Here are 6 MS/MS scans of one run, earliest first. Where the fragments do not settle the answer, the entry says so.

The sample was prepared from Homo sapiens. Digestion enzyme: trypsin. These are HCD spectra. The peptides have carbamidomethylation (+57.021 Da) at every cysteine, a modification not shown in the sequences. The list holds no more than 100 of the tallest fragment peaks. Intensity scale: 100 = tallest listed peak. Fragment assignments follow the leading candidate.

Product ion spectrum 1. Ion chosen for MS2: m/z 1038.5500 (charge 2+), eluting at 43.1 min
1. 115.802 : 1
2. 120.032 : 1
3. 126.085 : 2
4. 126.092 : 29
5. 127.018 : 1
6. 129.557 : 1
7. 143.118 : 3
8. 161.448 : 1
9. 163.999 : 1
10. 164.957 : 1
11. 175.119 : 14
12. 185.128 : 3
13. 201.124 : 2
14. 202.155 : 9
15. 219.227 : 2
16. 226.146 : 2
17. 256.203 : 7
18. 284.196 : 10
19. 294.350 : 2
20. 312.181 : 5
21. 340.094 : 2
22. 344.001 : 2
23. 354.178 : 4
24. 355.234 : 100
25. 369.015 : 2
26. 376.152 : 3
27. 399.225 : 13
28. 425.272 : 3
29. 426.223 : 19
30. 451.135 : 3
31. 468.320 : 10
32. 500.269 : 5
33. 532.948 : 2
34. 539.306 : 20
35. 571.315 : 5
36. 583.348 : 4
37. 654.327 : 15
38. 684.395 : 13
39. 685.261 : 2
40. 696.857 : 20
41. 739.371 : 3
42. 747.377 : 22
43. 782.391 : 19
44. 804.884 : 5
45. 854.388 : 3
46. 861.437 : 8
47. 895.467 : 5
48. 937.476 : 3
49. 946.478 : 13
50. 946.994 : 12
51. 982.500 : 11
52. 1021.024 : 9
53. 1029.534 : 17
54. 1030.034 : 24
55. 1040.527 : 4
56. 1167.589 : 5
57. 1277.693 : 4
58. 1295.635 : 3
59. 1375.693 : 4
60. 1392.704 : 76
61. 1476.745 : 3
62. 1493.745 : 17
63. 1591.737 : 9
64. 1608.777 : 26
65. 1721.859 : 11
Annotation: 175.119 y(1) | 312.181 y(2) | 426.223 y(3) | 539.306 y(4) | 654.327 y(5) | 782.391 y(6) | 895.467 y(7) | 982.500 y(8) | 1167.589 y(10) | 1295.635 y(11) | 1392.704 y(12) | 696.857 y(12)++ | 1493.745 y(13) | 747.377 y(13)++ | 1608.777 y(14) | 804.884 y(14)++ | 1721.859 y(15) | 861.437 y(15)++ | 355.234 b(3) | 468.320 b(4) | 583.348 b(5) | 684.395 b(6) | 1375.693 y(12)-NH3 | 1476.745 y(13)-NH3 | 1591.737 y(14)-NH3 | 1277.693 b(12)-NH3 | 1029.534 parent-H2O++ | 1030.034 parent-NH3++ | 201.124 internal SI | 354.178 internal PQQ
Ranked matches:
1. (+42.01)-ALKIDTPQQGSIQDINHR, probability 0.85
2. ALK(+42.01)IDTPQQGSIQDINHR, probability 0.15

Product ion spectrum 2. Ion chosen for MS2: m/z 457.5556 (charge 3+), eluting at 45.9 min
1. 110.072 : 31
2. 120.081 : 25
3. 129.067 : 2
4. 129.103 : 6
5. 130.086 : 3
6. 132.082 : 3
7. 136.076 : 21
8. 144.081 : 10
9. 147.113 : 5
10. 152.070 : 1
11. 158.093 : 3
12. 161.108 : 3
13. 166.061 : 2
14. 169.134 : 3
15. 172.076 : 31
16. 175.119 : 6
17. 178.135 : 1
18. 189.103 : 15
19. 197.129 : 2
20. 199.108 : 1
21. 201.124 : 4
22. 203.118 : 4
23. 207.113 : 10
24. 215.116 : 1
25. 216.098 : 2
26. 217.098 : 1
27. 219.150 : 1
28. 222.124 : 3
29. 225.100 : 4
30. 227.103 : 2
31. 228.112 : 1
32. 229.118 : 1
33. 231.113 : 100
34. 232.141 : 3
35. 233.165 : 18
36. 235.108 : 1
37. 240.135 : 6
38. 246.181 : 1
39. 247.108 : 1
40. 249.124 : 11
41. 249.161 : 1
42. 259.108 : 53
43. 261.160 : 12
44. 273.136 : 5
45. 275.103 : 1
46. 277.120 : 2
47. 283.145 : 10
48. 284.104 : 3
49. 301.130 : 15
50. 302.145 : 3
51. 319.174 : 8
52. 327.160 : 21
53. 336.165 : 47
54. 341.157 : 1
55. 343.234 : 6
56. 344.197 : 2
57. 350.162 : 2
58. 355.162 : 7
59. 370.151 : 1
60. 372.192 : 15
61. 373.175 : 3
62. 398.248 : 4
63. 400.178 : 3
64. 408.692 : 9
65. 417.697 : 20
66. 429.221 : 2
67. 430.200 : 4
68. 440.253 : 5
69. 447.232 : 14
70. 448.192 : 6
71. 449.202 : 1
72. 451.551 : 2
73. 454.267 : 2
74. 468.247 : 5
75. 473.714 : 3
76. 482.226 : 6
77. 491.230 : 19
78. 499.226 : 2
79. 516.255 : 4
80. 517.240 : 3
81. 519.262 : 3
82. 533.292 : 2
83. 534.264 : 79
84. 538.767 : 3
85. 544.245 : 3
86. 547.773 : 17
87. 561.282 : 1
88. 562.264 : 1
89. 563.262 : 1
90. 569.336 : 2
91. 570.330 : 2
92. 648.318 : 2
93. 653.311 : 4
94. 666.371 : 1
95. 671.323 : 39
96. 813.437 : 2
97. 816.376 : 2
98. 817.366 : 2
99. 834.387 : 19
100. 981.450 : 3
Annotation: 175.119 y(1) | 232.141 y(2) | 319.174 y(3) | 447.232 y(4) | 534.264 y(5) | 671.323 y(6) | 336.165 y(6)++ | 834.387 y(7) | 417.697 y(7)++ | 981.450 y(8) | 491.230 y(8)++ | 547.773 y(9)++ | 277.120 b(2) | 158.093 y(1)-NH3 | 215.116 y(2)-NH3 | 302.145 y(3)-NH3 | 429.221 y(4)-H2O | 516.255 y(5)-H2O | 517.240 y(5)-NH3 | 653.311 y(6)-H2O | 327.160 y(6)-H2O++ | 816.376 y(7)-H2O | 817.366 y(7)-NH3 | 408.692 y(7)-H2O++ | 482.226 y(8)-H2O++ | 538.767 y(9)-H2O++ | 259.108 b(2)-H2O | 372.192 b(3)-H2O | 519.262 b(4)-H2O | 249.124 a(2) | 451.551 parent-H2O+++ | 216.098 internal SQ | 225.100 internal HS | 233.165 internal FL-CO | 261.160 internal FL | 273.136 internal YH-CO | 301.130 internal YH | 561.282 internal LFYH | 110.072 imm(H) | 120.081 imm(F) | 136.076 imm(Y)
Ranked matches:
1. (+42.01)-SFLFYHSQSGR, probability 0.99

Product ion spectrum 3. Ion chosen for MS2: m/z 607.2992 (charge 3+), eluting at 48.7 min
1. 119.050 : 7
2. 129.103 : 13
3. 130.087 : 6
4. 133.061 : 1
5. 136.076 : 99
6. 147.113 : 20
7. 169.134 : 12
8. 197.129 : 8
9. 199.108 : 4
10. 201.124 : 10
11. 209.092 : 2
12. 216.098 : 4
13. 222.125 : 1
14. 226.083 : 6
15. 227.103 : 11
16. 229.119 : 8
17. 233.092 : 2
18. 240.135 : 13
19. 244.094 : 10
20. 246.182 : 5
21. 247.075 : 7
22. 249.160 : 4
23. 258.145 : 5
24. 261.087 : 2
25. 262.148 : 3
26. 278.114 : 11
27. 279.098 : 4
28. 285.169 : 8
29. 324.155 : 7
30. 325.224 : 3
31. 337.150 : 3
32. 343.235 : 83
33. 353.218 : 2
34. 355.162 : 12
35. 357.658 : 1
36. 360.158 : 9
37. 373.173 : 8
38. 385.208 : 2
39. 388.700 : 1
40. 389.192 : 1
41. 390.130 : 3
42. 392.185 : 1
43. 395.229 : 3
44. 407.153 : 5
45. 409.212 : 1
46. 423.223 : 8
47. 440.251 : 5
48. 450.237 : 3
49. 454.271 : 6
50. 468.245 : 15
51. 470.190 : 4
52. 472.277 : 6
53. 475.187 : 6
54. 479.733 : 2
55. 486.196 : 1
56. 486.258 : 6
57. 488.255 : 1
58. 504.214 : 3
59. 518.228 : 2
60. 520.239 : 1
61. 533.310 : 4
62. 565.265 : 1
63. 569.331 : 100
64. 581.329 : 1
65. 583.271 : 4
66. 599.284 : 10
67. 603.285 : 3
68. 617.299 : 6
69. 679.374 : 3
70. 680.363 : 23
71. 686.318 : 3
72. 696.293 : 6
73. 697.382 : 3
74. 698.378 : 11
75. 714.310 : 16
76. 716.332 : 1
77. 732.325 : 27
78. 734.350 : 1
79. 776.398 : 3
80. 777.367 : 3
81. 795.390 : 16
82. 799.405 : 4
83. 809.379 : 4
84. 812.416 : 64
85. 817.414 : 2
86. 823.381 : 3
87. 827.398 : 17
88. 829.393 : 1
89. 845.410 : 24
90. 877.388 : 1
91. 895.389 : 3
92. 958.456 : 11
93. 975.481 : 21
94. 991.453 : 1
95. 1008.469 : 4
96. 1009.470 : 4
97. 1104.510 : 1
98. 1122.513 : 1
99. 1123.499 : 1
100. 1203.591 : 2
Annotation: 147.113 y(1) | 246.182 y(2) | 343.235 y(3) | 472.277 y(4) | 569.331 y(5) | 285.169 y(5)++ | 698.378 y(6) | 812.416 y(7) | 975.481 y(8) | 1203.591 y(10) | 258.145 b(2) | 373.173 b(3) | 486.258 b(4) | 617.299 b(5) | 732.325 b(6) | 845.410 b(7) | 1008.469 b(8) | 1122.513 b(9) | 129.103 y(1)-H2O | 130.087 y(1)-NH3 | 325.224 y(3)-H2O | 454.271 y(4)-H2O | 680.363 y(6)-H2O | 795.390 y(7)-NH3 | 958.456 y(8)-NH3 | 479.733 y(8)-NH3++ | 240.135 b(2)-H2O | 355.162 b(3)-H2O | 468.245 b(4)-H2O | 599.284 b(5)-H2O | 714.310 b(6)-H2O | 357.658 b(6)-H2O++ | 827.398 b(7)-H2O | 991.453 b(8)-NH3 | 1104.510 b(9)-H2O | 817.414 a(7) | 169.134 internal PV-CO | 197.129 internal PV | 199.108 internal Q(+0.98)P-CO | 201.124 internal DI-CO | 216.098 internal NQ(+0.98)-CO | 227.103 internal Q(+0.98)P | 229.119 internal DI | 244.094 internal NQ(+0.98) | 247.075 internal MD | 278.114 internal YN | 324.155 internal PEP | 360.158 internal DIM | 392.185 internal DLY | 423.223 internal PEPV | 470.190 internal NQ(+0.98)PE | 475.187 internal DIMD | 488.255 internal KDIM | 520.239 internal LYNQ(+0.98) | 136.076 imm(Y) | 1009.470 b(8) 13C
Ranked matches:
1. EKDIMDLYNQ(+0.98)PEPVK, probability 0.85
2. EKDIMDLYN(+0.98)QPEPVK, probability 0.15

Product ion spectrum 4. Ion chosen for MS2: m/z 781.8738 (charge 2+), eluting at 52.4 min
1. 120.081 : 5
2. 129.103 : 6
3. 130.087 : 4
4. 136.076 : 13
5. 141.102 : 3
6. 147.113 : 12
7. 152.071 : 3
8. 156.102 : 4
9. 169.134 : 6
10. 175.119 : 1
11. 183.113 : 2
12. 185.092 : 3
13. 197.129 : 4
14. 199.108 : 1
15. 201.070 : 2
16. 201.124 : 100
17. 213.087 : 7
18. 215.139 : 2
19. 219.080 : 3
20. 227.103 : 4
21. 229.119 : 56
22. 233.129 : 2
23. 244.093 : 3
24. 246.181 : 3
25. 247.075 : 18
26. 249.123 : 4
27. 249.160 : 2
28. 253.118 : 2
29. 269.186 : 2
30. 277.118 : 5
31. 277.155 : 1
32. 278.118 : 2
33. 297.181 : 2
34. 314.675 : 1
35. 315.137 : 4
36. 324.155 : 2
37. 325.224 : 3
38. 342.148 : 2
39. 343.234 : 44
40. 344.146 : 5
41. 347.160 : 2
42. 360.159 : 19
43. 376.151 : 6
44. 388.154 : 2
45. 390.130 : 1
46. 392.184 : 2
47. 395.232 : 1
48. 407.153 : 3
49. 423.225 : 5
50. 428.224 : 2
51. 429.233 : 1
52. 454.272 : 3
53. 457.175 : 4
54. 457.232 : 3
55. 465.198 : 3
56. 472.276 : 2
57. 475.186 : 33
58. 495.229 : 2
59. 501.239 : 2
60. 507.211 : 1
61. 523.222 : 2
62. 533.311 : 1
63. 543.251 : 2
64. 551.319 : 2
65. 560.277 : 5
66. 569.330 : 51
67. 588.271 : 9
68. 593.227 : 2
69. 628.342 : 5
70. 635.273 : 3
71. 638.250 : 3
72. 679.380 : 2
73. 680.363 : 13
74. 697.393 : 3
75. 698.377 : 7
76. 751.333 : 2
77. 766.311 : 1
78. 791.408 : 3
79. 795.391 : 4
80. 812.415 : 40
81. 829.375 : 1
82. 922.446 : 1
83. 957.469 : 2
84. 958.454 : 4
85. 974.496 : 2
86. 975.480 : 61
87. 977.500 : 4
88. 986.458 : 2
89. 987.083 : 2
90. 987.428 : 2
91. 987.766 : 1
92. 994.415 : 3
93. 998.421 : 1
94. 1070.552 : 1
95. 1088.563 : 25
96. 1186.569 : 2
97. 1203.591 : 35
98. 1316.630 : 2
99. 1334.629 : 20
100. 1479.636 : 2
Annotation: 147.113 y(1) | 246.181 y(2) | 343.234 y(3) | 472.276 y(4) | 569.330 y(5) | 697.393 y(6) | 812.415 y(7) | 975.480 y(8) | 1088.563 y(9) | 1203.591 y(10) | 1334.629 y(11) | 229.119 b(2) | 360.159 b(3) | 475.186 b(4) | 588.271 b(5) | 751.333 b(6) | 994.415 b(8) | 129.103 y(1)-H2O | 130.087 y(1)-NH3 | 325.224 y(3)-H2O | 551.319 y(5)-H2O | 679.380 y(6)-H2O | 680.363 y(6)-NH3 | 795.391 y(7)-NH3 | 957.469 y(8)-H2O | 958.454 y(8)-NH3 | 1070.552 y(9)-H2O | 1186.569 y(10)-NH3 | 1316.630 y(11)-H2O | 342.148 b(3)-H2O | 457.175 b(4)-H2O | 201.124 a(2) | 560.277 a(5) | 169.134 internal PV-CO | 197.129 internal PV | 199.108 internal PE-CO | 219.080 internal MD-CO | 227.103 internal PE | 244.093 internal N(+0.98)Q | 247.075 internal MD | 249.160 internal LY-CO | 277.155 internal LY | 324.155 internal PEP | 392.184 internal DLY | 407.153 internal YN(+0.98)Q | 423.225 internal PEPV | 507.211 internal DLYN(+0.98) | 523.222 internal MDLY | 136.076 imm(Y)
Ranked matches:
1. DIMDLYN(+0.98)QPEPVK, probability 0.70
2. DIMDLYNQ(+0.98)PEPVK, probability 0.25

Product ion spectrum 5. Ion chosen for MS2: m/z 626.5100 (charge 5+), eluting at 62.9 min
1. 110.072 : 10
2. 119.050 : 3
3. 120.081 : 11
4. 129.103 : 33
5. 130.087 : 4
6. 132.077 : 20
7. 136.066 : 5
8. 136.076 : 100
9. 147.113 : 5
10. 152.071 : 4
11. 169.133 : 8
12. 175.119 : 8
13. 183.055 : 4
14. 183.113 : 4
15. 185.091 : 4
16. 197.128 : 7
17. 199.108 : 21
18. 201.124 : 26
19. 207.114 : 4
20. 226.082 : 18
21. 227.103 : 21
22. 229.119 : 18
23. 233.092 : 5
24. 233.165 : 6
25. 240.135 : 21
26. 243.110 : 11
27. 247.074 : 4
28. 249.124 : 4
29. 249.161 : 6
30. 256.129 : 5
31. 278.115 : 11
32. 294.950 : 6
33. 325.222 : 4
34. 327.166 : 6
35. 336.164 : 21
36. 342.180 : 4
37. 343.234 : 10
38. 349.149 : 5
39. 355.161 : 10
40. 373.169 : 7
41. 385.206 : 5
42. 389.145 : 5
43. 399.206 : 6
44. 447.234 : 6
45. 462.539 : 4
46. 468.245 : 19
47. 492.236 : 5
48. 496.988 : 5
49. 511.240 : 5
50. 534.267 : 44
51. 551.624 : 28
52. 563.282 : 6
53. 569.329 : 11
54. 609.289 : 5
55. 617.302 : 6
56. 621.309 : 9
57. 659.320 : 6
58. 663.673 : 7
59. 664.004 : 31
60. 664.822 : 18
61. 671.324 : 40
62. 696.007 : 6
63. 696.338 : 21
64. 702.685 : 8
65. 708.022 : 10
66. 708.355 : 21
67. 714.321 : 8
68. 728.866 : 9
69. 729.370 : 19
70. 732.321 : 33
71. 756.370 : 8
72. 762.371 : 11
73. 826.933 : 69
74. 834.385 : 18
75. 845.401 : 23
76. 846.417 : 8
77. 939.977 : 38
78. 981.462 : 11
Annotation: 175.119 y(1) | 447.234 y(4) | 534.267 y(5) | 671.324 y(6) | 336.164 y(6)++ | 834.385 y(7) | 981.462 y(8) | 621.309 y(10)++ | 664.822 y(11)++ | 728.866 y(12)++ | 826.933 y(14)++ | 551.624 y(14)+++ | 939.977 y(16)++ | 373.169 b(3) | 617.302 b(5) | 732.321 b(6) | 845.401 b(7) | 240.135 b(2)-H2O | 355.161 b(3)-H2O | 468.245 b(4)-H2O | 714.321 b(6)-H2O | 169.133 internal PV-CO | 197.128 internal PV | 199.108 internal PE-CO | 201.124 internal DI-CO | 227.103 internal PE | 229.119 internal DI | 243.110 internal NQ | 247.074 internal MD | 278.115 internal YN | 325.222 internal PVK | 110.072 imm(H) | 120.081 imm(F) | 136.076 imm(Y)
Ranked matches:
1. EKDIMDLYNQPEPVKSFLFYHSQSGR, probability 0.99

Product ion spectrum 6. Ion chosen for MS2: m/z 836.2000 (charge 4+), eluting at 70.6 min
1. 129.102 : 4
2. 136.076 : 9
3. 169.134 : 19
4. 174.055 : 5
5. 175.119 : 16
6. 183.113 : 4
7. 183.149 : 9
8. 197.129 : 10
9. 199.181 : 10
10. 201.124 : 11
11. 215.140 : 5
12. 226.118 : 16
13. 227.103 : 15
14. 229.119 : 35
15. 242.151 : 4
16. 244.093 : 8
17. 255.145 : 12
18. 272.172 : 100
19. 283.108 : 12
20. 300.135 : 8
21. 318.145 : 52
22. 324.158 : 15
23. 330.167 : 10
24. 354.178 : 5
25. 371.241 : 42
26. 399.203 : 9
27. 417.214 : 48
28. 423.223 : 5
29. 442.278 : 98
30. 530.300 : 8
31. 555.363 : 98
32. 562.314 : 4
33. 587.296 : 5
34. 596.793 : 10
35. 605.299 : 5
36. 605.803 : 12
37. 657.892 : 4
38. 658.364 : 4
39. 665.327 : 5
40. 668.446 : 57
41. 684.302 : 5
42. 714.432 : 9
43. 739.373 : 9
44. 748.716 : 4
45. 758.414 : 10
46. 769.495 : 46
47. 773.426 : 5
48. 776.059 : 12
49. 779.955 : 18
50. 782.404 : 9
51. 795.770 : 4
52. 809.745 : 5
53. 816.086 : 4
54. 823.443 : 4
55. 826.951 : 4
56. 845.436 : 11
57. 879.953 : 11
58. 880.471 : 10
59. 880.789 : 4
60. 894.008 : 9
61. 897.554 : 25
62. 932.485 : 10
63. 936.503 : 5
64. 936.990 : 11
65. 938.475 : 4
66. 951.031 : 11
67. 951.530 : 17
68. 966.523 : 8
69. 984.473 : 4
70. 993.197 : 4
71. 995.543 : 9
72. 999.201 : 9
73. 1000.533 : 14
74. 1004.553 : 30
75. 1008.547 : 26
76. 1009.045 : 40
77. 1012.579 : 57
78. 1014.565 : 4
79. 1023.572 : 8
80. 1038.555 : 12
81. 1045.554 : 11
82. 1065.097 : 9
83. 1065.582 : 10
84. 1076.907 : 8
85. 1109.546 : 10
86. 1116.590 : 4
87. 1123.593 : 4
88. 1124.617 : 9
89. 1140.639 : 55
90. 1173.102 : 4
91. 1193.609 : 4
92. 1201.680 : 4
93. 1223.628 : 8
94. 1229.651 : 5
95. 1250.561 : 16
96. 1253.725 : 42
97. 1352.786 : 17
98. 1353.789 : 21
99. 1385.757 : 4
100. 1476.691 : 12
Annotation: 175.119 y(1) | 272.172 y(2) | 371.241 y(3) | 442.278 y(4) | 555.363 y(5) | 668.446 y(6) | 769.495 y(7) | 897.554 y(8) | 1012.579 y(9) | 1140.639 y(10) | 1253.725 y(11) | 1352.786 y(12) | 1004.553 y(26)+++ | 229.119 b(2) | 330.167 b(3) | 255.145 y(2)-NH3 | 562.314 y(10)-NH3++ | 1014.565 y(17)-NH3++ | 665.327 b(6)-H2O | 201.124 a(2) | 169.134 internal VP-CO | 197.129 internal VP | 215.140 internal TL | 226.118 internal PQ | 242.151 internal IQ | 244.093 internal QD | 354.178 internal PQQ | 1353.789 y(12) 13C
Ranked matches:
1. IDTPQQGSIQDINHRVWVLQDQTLIAVPR at M+1, probability 0.45
2. IDTPQQGSIQDIN(+0.98)HRVWVLQDQTLIAVPR, probability 0.35
3. none of these, probability 0.20